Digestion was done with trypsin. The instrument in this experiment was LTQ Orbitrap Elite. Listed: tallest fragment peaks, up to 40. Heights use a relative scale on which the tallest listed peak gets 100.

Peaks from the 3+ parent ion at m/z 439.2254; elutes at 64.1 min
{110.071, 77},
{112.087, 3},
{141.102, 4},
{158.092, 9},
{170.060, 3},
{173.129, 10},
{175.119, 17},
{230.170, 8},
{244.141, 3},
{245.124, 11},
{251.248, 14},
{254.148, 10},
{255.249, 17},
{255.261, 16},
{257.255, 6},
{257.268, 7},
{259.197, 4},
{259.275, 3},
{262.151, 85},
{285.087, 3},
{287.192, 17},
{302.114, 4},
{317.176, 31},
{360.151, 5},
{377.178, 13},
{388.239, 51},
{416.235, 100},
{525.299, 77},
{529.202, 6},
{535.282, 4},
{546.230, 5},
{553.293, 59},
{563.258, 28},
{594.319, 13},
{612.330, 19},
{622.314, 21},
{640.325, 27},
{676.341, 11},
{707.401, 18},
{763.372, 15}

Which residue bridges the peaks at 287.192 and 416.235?
The separation is 129.043, consistent with glutamate (E) at residue mass 129.043.

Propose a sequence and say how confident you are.
(tmt)-GEHSLWDSR
Reliability: 99%

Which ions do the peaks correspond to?
175.119 -> y1 | 262.151 -> y2 | 377.178 -> y3 | 563.258 -> y4 | 676.341 -> y5 | 763.372 -> y6 | 287.192 -> b1 | 416.235 -> b2 | 553.293 -> b3 | 640.325 -> b4 | 158.092 -> y1-NH3 | 244.141 -> y2-H2O | 245.124 -> y2-NH3 | 360.151 -> y3-NH3 | 546.230 -> y4-NH3 | 535.282 -> b3-H2O | 622.314 -> b4-H2O | 259.197 -> a1 | 388.239 -> a2 | 525.299 -> a3 | 612.330 -> a4 | 302.114 -> int(WD) | 110.071 -> imm H | 112.087 -> imm R-NH3 | 230.170 -> whole tag

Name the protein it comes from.
1,4-alpha-glucan branching enzyme (A0A3Q2GR33), residues 302 to 310 (not unique: other genes encoding it, 1).

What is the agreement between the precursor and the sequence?
Theory gives m/z 439.2246; the error is then +1.8 ppm.

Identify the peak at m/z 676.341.
The signal at m/z 676.341 is annotated y5: the last 5 residues (LWDSR), charge 1+.

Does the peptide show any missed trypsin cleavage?
Missed sites: 0.